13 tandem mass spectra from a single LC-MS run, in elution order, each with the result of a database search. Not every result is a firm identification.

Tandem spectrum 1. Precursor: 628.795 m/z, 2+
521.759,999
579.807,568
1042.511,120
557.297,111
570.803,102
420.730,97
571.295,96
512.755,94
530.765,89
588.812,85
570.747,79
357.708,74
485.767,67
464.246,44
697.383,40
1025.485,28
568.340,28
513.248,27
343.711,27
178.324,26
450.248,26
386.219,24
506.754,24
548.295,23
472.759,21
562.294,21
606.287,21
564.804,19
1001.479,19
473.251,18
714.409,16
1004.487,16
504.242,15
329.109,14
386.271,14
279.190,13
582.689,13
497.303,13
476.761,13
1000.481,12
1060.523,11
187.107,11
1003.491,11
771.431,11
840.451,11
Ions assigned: 386.271 (b1+), 714.409 (b5+), 357.708 (b5++), 771.431 (b6+), 386.219 (b6++), 497.303 (b3-NH3+), 568.340 (b4-NH3+), 697.383 (b5-NH3+), 840.451 (b7-H3PO4+), 420.730 (b7-H3PO4++), 464.246 (b8-H3PO4++), 579.807 (parent-H3PO4++)
Interpretation: [TMT6plex]-RAGAEGS[Phospho]SNV, 80%; or [TMT6plex]-RAGAEGSS[Phospho]NV, 5%
The peaks do not settle the modification site.
From protein: Myosin regulatory light chain 11 (Myl11, P97457)
Organism: Mus musculus

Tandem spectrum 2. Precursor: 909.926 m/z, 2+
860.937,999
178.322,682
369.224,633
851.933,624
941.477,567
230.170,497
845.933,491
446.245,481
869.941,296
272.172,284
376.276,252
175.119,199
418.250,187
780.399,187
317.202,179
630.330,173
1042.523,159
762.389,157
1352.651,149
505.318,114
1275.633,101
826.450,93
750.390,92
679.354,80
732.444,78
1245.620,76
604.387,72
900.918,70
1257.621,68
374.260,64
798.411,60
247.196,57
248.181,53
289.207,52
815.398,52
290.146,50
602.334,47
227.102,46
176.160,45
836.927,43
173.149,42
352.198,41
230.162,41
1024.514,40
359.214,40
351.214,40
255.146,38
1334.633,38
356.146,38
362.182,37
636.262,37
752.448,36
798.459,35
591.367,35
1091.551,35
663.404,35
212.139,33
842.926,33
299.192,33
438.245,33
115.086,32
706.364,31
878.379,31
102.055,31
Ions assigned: 175.119 (y1+), 272.172 (y2+), 369.224 (y3+), 878.379 (y8+), 317.202 (b1+), 446.245 (b2+), 630.330 (b4+), 826.450 (b6+), 941.477 (b7+), 1042.523 (b8+), 255.146 (y2-NH3+), 351.214 (y3-H2O+), 352.198 (y3-NH3+), 438.245 (y4-H3PO4+), 679.354 (y7-H3PO4+), 780.399 (y8-H3PO4+), 1091.551 (y11-H3PO4+), 1275.633 (y13-H3PO4+), 1024.514 (b8-H2O+), 1352.651 (b12-H3PO4+), 289.207 (a1+), 418.250 (a2+), 602.334 (a4+), 798.459 (a6+), 860.937 (parent-H3PO4++), 900.918 (parent-H2O++), 227.102 (internal EP), 102.055 (immonium E), 230.170 (cleaved tag)
Interpretation: [TMT6plex]-SEPSPVDTPGSS[Phospho]PPR, 95%
PTMs: a TMT 6/10/11-plex tag on the N-terminus and phosphorylation on S12
Matched intensity: 58%
Backbone bonds with an ion: 9 of 14
From protein: Neural precursor cell expressed, developmentally down-regulated gene 4-like (Nedd4l, A0A571BG49)
Organism: Mus musculus

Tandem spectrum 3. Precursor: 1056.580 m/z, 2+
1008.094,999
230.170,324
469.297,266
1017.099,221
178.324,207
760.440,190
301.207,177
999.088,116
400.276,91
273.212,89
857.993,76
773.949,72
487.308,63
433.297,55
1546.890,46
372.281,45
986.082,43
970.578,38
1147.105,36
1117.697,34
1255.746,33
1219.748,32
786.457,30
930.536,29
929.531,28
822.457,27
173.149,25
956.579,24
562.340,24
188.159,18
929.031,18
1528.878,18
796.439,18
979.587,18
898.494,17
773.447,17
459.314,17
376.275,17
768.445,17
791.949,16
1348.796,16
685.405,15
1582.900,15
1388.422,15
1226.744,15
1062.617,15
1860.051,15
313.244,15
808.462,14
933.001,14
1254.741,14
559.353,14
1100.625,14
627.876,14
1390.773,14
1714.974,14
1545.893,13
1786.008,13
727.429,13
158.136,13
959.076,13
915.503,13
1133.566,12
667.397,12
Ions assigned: 433.297 (y2+), 562.340 (y3+), 760.440 (y5+), 1117.697 (y6+), 559.353 (y6++), 1545.893 (y10+), 773.447 (y10++), 301.207 (b1+), 400.276 (b2+), 469.297 (b3-H3PO4+), 667.397 (b5-H3PO4+), 796.439 (b6-H3PO4+), 1254.741 (b8-H3PO4+), 627.876 (b8-H3PO4++), 273.212 (a1+), 372.281 (a2+), 685.405 (internal ETK[TMT6plex]P), 786.457 (internal PTETK[TMT6plex]), 230.170 (cleaved tag)
Interpretation: [TMT6plex]-AVS[Phospho]PTETK[TMT6plex]PTEK[TMT6plex]G, 98%
PTMs: a TMT 6/10/11-plex tag on the N-terminus, phosphorylation on S3, a TMT 6/10/11-plex tag on K8 and a TMT 6/10/11-plex tag on K12
Matched intensity: 36%
Backbone bonds with an ion: 7 of 12
From protein: Titin (Ttn, A2ASS6)
Organism: Mus musculus

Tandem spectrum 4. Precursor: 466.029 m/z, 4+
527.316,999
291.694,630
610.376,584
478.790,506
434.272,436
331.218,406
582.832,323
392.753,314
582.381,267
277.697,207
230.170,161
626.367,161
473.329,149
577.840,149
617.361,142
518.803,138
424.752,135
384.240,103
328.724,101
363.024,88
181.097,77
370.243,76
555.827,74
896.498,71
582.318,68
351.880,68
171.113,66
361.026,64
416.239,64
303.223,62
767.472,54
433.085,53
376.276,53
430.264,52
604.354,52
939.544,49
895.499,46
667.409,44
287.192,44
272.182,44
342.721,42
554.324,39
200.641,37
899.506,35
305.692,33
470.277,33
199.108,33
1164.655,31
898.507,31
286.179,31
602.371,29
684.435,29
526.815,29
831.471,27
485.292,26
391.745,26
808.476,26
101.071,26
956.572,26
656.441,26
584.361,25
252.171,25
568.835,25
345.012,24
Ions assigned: 376.276 (y1+), 473.329 (y2+), 602.371 (y3+), 430.264 (y5++), 956.572 (y6+), 478.790 (y6++), 527.316 (y7++), 351.880 (y7+++), 577.840 (y8++), 626.367 (y9++), 331.218 (b1+), 610.376 (b4+), 808.476 (b6+), 584.361 (y3-H2O+), 939.544 (y6-NH3+), 470.277 (y6-NH3++), 518.803 (y7-NH3++), 568.835 (y8-H2O++), 617.361 (y9-H2O++), 303.223 (a1+), 582.381 (a4+), 171.113 (internal PT-CO), 181.097 (internal PT-H2O), 199.108 (internal PT), 230.170 (cleaved tag)
Interpretation: [TMT6plex]-TPS[Dehydrated]LPTPPTREPK[TMT6plex], 85%
PTMs: a TMT 6/10/11-plex tag on the N-terminus, dehydration on S3 and a TMT 6/10/11-plex tag on K13
Matched intensity: 54%
Backbone bonds with an ion: 9 of 12
From protein: Microtubule-associated protein tau (Mapt, P10637)
Organism: Mus musculus

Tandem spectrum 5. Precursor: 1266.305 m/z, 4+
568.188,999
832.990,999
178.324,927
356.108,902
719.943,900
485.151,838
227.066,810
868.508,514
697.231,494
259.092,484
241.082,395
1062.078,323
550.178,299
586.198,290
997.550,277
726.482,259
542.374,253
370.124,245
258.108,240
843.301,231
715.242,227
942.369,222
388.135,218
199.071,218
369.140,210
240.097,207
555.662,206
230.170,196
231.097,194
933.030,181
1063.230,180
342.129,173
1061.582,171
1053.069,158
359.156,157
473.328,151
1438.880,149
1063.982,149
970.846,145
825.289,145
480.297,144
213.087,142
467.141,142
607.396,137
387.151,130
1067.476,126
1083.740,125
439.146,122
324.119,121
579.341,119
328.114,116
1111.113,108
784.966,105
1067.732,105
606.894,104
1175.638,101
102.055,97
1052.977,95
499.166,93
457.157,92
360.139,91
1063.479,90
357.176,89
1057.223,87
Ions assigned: 473.328 (y2+), 726.482 (y4+), 1083.740 (y5+), 542.374 (y5++), 606.894 (y6++), 102.055 (immonium E), 230.170 (cleaved tag), 607.396 (y6++ isotope)
Interpretation: [TMT6plex]-M[Oxidation]S[Phospho]DEETEQVEEQY[Phospho]EEEEEAQEEEEVQEEEK[TMT6plex]PRPK[TMT6plex] at M+1, 25%; or [TMT6plex]-M[Oxidation]S[Phospho]DEET[Phospho]EQVEEQYEEEEEAQEEEEVQEEEK[TMT6plex]PRPK[TMT6plex] at M+1, 25%; or [TMT6plex]-M[Oxidation]SDEET[Phospho]EQVEEQY[Phospho]EEEEEAQEEEEVQEEEK[TMT6plex]PRPK[TMT6plex] at M+1, 5%
The peaks do not settle the modification site.

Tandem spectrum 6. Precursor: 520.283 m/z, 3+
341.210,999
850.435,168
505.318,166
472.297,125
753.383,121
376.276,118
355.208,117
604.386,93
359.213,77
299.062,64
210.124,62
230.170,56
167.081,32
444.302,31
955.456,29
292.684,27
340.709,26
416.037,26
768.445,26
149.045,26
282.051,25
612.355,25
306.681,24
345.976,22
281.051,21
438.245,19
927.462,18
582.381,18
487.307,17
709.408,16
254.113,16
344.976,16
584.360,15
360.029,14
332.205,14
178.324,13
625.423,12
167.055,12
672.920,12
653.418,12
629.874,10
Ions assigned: 376.276 (y1+), 505.318 (y2+), 604.386 (y3+), 753.383 (y4+), 850.435 (y5+), 359.213 (b1+), 472.297 (b2+), 612.355 (b4+), 709.408 (b5+), 955.456 (b7+), 487.307 (y2-H2O+), 444.302 (a2+), 584.360 (a4+), 927.462 (a7+), 230.170 (cleaved tag)
Interpretation: [TMT6plex]-EIAS[Dehydrated]PPC[Methylthio]VEK[TMT6plex], 85%
PTMs: a TMT 6/10/11-plex tag on the N-terminus, dehydration on S4, methylthio (MMTS) blocking on C7 and a TMT 6/10/11-plex tag on K10
Matched intensity: 39%
Backbone bonds with an ion: 8 of 9
From protein: Microtubule-associated protein (Map4, A0A0G2JFH2)
Organism: Mus musculus

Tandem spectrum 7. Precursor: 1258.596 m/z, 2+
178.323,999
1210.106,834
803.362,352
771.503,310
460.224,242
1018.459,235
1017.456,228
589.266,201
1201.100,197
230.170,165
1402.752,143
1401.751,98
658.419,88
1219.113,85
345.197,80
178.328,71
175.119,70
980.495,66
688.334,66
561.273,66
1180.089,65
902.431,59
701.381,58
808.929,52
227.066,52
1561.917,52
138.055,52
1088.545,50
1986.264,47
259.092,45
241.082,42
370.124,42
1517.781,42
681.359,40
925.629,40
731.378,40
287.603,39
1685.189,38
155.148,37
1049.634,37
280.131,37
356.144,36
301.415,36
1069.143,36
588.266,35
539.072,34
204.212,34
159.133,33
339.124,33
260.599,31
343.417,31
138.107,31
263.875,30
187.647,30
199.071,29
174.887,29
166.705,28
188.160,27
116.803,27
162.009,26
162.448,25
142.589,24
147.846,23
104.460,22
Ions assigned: 175.119 (y1+), 345.197 (b1+), 460.224 (b2+), 589.266 (b3+), 688.334 (b4+), 803.362 (b5+), 902.431 (b6+), 1017.456 (b7+), 681.359 (y3-H2O+), 658.419 (y4-H3PO4+), 771.503 (y5-H3PO4+), 1401.751 (y11-H3PO4+), 701.381 (y11-H3PO4++), 561.273 (a3+), 230.170 (cleaved tag), 1018.459 (b7+ isotope), 1402.752 (y11-H3PO4+ isotope)
Interpretation: [TMT6plex]-DDEVDVDGTVEEDLGK[TMT6plex]S[Phospho]R, 95%
PTMs: a TMT 6/10/11-plex tag on the N-terminus, a TMT 6/10/11-plex tag on K16 and phosphorylation on S17
Matched intensity: 40%
Backbone bonds with an ion: 8 of 17
From protein: Endoplasmin (Hsp90b1, P08113)
Organism: Mus musculus

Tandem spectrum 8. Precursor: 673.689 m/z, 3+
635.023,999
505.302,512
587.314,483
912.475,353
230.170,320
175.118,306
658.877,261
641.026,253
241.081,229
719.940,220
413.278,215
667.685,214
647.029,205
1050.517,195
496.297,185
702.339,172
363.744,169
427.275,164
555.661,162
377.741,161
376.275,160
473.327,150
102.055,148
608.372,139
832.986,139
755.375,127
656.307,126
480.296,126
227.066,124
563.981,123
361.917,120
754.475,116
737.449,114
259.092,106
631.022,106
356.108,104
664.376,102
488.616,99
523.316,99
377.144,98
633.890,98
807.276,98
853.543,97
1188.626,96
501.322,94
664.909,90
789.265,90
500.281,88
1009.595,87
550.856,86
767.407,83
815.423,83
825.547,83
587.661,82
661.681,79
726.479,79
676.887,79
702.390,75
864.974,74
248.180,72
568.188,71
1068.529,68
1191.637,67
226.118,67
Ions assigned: 175.118 (y1+), 500.281 (y4+), 587.314 (y5+), 754.475 (b5+), 377.741 (b5++), 853.543 (b6+), 427.275 (b6++), 737.449 (b5-NH3+), 1009.595 (b8-H3PO4+), 505.302 (b8-H3PO4++), 726.479 (a5+), 825.547 (a6+), 667.685 (parent-NH3+++), 230.170 (cleaved tag)
Interpretation: [TMT6plex]-RIPSAVSS[Phospho]PLNSPLDR at M+1, 35%; or [TMT6plex]-RIPSAVSSPLN[Deamidated]S[Phospho]PLDR, 10%; or [TMT6plex]-RIPSAVS[Phospho]SPLNSPLDR at M+1, 5%

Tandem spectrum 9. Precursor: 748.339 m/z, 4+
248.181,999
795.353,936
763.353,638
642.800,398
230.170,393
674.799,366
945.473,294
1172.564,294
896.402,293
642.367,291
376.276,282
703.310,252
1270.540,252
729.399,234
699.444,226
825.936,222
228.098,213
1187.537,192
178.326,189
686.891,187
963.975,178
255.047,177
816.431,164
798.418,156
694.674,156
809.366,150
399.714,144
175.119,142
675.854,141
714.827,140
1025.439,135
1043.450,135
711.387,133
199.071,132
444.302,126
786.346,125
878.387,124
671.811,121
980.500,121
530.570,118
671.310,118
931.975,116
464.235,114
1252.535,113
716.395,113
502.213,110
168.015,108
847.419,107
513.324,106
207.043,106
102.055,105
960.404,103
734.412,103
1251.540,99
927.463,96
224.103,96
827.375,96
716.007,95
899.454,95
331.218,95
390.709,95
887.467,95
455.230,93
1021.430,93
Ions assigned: nothing assigned
Interpretation: not identified

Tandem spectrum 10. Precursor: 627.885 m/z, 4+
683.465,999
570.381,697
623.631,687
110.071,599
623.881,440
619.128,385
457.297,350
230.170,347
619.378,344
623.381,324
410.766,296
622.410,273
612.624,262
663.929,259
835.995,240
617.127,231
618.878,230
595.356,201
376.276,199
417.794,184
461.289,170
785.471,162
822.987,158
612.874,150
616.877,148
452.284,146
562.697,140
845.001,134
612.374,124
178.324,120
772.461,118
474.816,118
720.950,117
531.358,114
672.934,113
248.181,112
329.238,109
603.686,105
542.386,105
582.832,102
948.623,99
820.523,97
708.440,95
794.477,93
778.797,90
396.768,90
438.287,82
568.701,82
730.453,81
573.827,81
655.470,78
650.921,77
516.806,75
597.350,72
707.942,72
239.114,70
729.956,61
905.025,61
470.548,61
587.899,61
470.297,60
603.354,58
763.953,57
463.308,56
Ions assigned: 376.276 (y1+), 417.794 (y3++), 948.623 (y4+), 474.816 (y4++), 531.358 (y5++), 587.899 (y6++), 794.477 (y10++), 845.001 (y11++), 329.238 (b1+), 457.297 (b2+), 570.381 (b3+), 683.465 (b4+), 820.523 (b5+), 410.766 (b5++), 461.289 (b6++), 516.806 (b7++), 573.827 (b8++), 622.410 (y7-H2O++), 672.934 (y8-H2O++), 729.956 (y9-H2O++), 730.453 (y9-NH3++), 785.471 (y10-H2O++), 835.995 (y11-H2O++), 905.025 (y12-NH3++), 452.284 (b6-H2O++), 542.386 (a3+), 655.470 (a4+), 623.381 (parent-H2O++++), 623.631 (parent-NH3++++), 239.114 (internal HT), 110.071 (immonium H), 230.170 (cleaved tag), 623.881 (parent-NH3++++ isotope)
Interpretation: [TMT6plex]-VQLLHTQ[Ammonia-loss]NTSLINTK[TMT6plex]K[TMT6plex], 45%; or [TMT6plex]-VQLLHTQN[Ammonia-loss]TSLINTK[TMT6plex]K[TMT6plex], 30%
The peaks do not settle the modification site.

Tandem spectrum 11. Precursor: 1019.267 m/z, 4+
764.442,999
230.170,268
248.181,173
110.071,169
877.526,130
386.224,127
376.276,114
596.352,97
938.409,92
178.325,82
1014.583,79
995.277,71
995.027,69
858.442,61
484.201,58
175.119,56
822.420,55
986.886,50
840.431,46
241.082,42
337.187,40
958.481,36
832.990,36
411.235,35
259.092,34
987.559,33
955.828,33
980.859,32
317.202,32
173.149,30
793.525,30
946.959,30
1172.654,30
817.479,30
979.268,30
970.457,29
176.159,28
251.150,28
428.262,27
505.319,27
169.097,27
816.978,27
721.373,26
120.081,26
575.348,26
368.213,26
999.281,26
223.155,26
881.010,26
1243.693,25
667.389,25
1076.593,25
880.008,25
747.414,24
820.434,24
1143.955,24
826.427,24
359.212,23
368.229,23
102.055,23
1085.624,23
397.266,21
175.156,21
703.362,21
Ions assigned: 175.119 (y1+), 428.262 (y4+), 596.352 (y6+), 667.389 (y7+), 764.442 (y8+), 877.526 (y9+), 1014.583 (y10+), 1085.624 (y11+), 1172.654 (y12+), 1243.693 (y13+), 826.427 (y16++), 317.202 (b1+), 484.201 (b2+), 938.409 (b6+), 411.235 (y4-NH3+), 747.414 (y8-NH3+), 386.224 (b2-H3PO4+), 840.431 (b6-H3PO4+), 169.097 (internal PA), 223.155 (internal HL-CO), 251.150 (internal HL), 337.187 (internal PAPA), 102.055 (immonium E), 110.071 (immonium H), 230.170 (cleaved tag)
Interpretation: [TMT6plex]-SS[Phospho]PQ[Deamidated]LDPLRK[TMT6plex]SPTM[Oxidation]EQAVQT[Phospho]ASAHLPAPAPVGR at M+1, 85%
PTMs: a TMT 6/10/11-plex tag on the N-terminus, phosphorylation on S2, deamidation on Q4, a TMT 6/10/11-plex tag on K10, oxidation on M14 and phosphorylation on T20
Matched intensity: 62%
Backbone bonds with an ion: 14 of 32
From protein: Protein LSM14 homolog A (Lsm14a, Q8K2F8)
Organism: Mus musculus

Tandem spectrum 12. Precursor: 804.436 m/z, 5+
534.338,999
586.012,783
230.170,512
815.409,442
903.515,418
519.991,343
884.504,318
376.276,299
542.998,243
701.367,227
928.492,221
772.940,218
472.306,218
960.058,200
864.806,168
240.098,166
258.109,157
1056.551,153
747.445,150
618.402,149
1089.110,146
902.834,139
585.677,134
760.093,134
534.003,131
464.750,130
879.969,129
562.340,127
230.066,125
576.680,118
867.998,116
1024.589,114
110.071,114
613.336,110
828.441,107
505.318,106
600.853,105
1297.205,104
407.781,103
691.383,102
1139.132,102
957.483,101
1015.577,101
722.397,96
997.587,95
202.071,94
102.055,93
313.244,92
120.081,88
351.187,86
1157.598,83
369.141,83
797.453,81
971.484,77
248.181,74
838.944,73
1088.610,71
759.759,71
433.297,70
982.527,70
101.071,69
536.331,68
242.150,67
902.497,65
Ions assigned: 376.276 (y1+), 505.318 (y2+), 618.402 (y3+), 747.445 (y4+), 884.504 (y5+), 997.587 (y6+), 867.998 (y11++), 903.515 (y12++), 960.058 (y13++), 1088.610 (y15++), 1139.132 (y16++), 759.759 (y16+++), 797.453 (y17+++), 864.806 (y19+++), 902.497 (y20+++), 701.367 (b3+), 351.187 (b3++), 815.409 (b4+), 928.492 (b5+), 464.750 (b5++), 1056.551 (b6+), 1015.577 (y14-NH3++), 240.098 (internal AEG-H2O), 258.109 (internal AEG), 472.306 (internal GGK[TMT6plex]), 101.071 (immonium Q), 102.055 (immonium E), 110.071 (immonium H), 230.170 (cleaved tag), 760.093 (y16+++ isotope), 902.834 (y20+++ isotope), 1089.110 (y15++ isotope)
Interpretation: [TMT6plex]-ENK[Succinyl]NLQQEISDLTEQIAEGGK[TMT6plex]HIHELEK[TMT6plex], 90%
PTMs: a TMT 6/10/11-plex tag on the N-terminus, succinylation on K3, a TMT 6/10/11-plex tag on K21 and a TMT 6/10/11-plex tag on K28
Matched intensity: 51%
Backbone bonds with an ion: 18 of 27

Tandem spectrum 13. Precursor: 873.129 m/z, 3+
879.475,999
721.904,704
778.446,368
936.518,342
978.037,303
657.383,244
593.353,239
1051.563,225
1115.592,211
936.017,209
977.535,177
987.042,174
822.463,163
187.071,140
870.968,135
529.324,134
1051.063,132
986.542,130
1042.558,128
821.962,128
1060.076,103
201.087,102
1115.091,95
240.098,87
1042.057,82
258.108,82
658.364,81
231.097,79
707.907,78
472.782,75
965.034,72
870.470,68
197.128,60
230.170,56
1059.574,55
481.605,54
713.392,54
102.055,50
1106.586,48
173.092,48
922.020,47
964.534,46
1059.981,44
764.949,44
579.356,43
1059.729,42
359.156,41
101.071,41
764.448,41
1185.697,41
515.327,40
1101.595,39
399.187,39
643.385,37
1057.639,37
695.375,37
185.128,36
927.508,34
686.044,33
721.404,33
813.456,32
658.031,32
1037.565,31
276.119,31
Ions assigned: 276.119 (y3+), 472.782 (b4++), 1057.639 (b5+), 529.324 (b5++), 1185.697 (b6+), 593.353 (b6++), 657.383 (b7++), 721.904 (b8++), 778.446 (b9++), 821.962 (b10++), 879.475 (b11++), 936.017 (b12++), 986.542 (b13++), 1051.063 (b14++), 1115.091 (b15++), 187.071 (y2-H2O+), 258.108 (y3-H2O+), 713.392 (b8-NH3++), 813.456 (b10-NH3++), 870.470 (b11-H2O++), 870.968 (b11-NH3++), 927.508 (b12-NH3++), 977.535 (b13-H2O++), 978.037 (b13-NH3++), 1042.057 (b14-H2O++), 1042.558 (b14-NH3++), 1106.586 (b15-NH3++), 173.092 (internal AE-CO), 185.128 (internal IA), 201.087 (internal AE), 231.097 (internal TE), 359.156 (internal TEQ), 101.071 (immonium Q), 102.055 (immonium E), 230.170 (cleaved tag), 822.463 (b10++ isotope), 936.518 (b12++ isotope), 987.042 (b13++ isotope), 1051.563 (b14++ isotope), 1115.592 (b15++ isotope)
Interpretation: [TMT6plex]-ENK[TMT6plex]NLQQEISDLTEQIAEG, 99%
PTMs: a TMT 6/10/11-plex tag on the N-terminus and a TMT 6/10/11-plex tag on K3
Matched intensity: 84%
Backbone bonds with an ion: 13 of 18

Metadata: Taxonomy: Mus musculus. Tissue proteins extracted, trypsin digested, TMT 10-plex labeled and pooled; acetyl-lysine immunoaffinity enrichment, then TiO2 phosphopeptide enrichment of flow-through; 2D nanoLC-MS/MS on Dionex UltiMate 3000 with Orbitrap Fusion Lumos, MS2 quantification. Sample details: strain: C57BL/6J; material: quadriceps muscle; extract: TiO2 phosphopeptide enrichment (acetyl-lysine flow-through); sex: male; mixed groups: young, aged, aged + Corylin, pooled reference. The digest was prepared with trypsin. Data acquired on Orbitrap Fusion Lumos.